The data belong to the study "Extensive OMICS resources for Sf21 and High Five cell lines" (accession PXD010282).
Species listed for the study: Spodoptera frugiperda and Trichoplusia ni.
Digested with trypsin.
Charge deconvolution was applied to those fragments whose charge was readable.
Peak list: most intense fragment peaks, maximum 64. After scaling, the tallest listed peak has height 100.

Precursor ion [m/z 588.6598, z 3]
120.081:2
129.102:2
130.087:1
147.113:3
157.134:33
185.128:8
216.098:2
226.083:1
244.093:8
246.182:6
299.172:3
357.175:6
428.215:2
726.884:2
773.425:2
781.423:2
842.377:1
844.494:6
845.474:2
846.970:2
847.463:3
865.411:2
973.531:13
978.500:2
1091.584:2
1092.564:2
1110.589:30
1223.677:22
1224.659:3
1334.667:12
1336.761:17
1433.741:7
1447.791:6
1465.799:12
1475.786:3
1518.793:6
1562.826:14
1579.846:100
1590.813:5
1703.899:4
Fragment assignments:
mz,ion
147.113,y1
246.182,y2
844.494,y7
973.531,y8
1110.589,y9
1223.677,y10
1336.761,y11
1465.799,y12
1579.846,y13
846.970,y14^2
185.128,b2
299.172,b3
428.215,b4
1518.793,b13
129.102,y1-H2O
130.087,y1-NH3
1447.791,y12-H2O
1562.826,y13-NH3
781.423,y13-H2O^2
773.425,b7-H2O
157.134,a2
216.098,NE-CO internal
226.083,NE-H2O internal
244.093,NE internal
357.175,INE internal
Sequence: AINEILHEAERLEVK
Match probability: 99%
PTMs: none | Monoisotopic mass: 1762.9577 Da | Precursor mass error: -0.1 ppm | Explained intensity: 86% | Bond coverage: 10 of 14 | Source protein: Eukaryotic translation initiation factor 5 (LOC113495776, A0A7E5VQ98) | Position in protein: 289-303 | Observed mass: 1762.958 Da